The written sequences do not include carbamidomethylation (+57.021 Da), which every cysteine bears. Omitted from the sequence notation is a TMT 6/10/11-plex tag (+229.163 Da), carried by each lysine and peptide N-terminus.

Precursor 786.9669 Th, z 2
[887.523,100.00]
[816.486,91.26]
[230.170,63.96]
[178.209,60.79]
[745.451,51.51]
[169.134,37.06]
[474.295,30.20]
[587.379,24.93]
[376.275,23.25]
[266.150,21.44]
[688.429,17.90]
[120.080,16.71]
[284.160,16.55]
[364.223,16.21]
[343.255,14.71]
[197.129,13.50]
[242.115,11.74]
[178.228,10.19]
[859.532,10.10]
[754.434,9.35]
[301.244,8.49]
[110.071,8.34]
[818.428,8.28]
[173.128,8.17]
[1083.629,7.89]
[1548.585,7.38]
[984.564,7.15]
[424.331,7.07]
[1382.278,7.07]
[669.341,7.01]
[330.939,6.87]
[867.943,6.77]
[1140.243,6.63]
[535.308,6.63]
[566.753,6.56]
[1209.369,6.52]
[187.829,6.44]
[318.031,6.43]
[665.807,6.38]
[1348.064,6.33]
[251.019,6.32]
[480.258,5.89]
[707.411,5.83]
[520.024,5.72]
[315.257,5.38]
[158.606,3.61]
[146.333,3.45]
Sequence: LMITGAAPVSATVL, 0.99
Precursor mass error: +2.1 ppm
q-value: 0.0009
Source protein: Long-chain-fatty-acid--CoA ligase 1 (Acsl1, P41216)
Position in protein: 431-444
Measured neutral mass: 1571.919 Da
Cleavage: one end was not made by the enzyme
Residues the ladder does not order: V9-L14
Identified fragments: [(169.134, "int PV-CO"), (197.129, "int PV"), (230.170, "whole tag"), (266.150, "int PVS-H2O"), (284.160, "int PVS"), (315.257, "a1"), (343.255, "b1"), (474.295, "b2"), (587.379, "b3"), (688.429, "b4"), (745.451, "b5"), (816.486, "b6"), (859.532, "a7"), (887.523, "b7"), (984.564, "b8")]

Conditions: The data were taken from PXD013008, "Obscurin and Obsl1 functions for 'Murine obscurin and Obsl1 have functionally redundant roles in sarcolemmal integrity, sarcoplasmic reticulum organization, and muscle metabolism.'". Origin (species): Mus musculus. Experimental condition: run type: fraction series; material: soleus muscle. Digest: trypsin. Acquisition: HCD on LTQ Orbitrap Elite.